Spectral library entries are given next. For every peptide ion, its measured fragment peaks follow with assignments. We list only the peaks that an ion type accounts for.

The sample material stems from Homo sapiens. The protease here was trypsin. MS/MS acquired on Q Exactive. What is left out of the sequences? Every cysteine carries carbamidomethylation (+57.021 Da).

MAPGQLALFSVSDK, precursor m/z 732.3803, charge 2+
101.07 23 imm Q
104.05 14 imm M
120.08 22 imm F
127.09 14 internal PG-CO
129.10 19 y1-H2O
147.11 20 y1
155.08 22 internal PG
175.09 31 a2
203.08 17 b2
283.14 100 internal PGQ
349.17 32 y3
396.22 23 internal PGQL
448.24 10 y4
467.26 21 internal PGQLA
535.27 28 y5
545.30 11 y10-H2O²⁺
580.35 14 internal PGQLAL
622.83 13 y12-NH3²⁺
631.34 78 y12²⁺
682.34 39 y6
795.43 41 y7
866.46 70 y8
979.55 35 y9
1164.62 34 y11
1261.67 20 y12
Certainty: confident, 99%

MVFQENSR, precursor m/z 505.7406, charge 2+
102.06 12 imm E
104.05 28 imm M
120.08 40 imm F
175.12 18 y1
203.12 99 a2
231.12 28 b2
276.13 8 internal FQ
376.20 11 y3
616.27 12 y5-NH3
633.30 31 y5
780.36 100 y6
879.43 14 y7
Certainty: confident, 99%

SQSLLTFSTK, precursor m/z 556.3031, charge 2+
101.07 14 imm Q
120.08 50 imm F
129.10 38 y1-H2O
130.09 17 y1-NH3
147.11 33 y1
199.07 25 b2-NH3
216.10 79 b2
285.12 16 b3-H2O
303.13 23 b3
335.19 29 y3
482.26 22 y4
583.31 37 y5
696.39 42 y6
809.48 25 y7
896.51 100 y8
Certainty: confident, 99%